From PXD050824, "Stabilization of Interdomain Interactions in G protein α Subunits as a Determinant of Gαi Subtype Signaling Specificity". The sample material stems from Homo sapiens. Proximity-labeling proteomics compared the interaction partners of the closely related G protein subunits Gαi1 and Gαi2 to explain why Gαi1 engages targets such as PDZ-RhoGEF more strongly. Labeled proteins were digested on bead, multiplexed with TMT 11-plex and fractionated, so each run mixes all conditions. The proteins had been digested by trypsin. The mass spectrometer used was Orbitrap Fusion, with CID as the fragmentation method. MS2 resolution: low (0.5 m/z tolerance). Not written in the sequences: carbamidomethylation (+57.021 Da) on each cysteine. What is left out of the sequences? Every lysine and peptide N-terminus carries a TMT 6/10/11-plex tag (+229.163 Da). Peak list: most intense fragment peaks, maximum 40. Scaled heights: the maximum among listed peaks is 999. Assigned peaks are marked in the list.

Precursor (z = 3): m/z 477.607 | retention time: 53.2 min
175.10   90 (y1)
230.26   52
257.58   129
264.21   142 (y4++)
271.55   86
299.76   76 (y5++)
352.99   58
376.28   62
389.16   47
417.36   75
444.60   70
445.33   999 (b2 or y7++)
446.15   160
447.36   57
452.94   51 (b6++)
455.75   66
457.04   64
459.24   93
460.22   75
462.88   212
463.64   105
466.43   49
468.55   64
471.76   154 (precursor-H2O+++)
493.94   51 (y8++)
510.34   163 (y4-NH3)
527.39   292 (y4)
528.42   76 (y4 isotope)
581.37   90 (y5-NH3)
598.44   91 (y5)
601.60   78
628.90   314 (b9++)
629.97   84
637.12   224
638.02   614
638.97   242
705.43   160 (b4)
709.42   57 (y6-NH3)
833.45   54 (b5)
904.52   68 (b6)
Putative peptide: NTPYQAPVRR (0.99)
Mods: only the fixed ones; Source protein: Nuclear pore complex protein Nup153 (NUP153, P49790); Residues: 280-289; Taxon: Homo sapiens; Observed mass: 1429.799 Da; Residues the ladder does not order: N1-T2, P3-Y4, P7-R9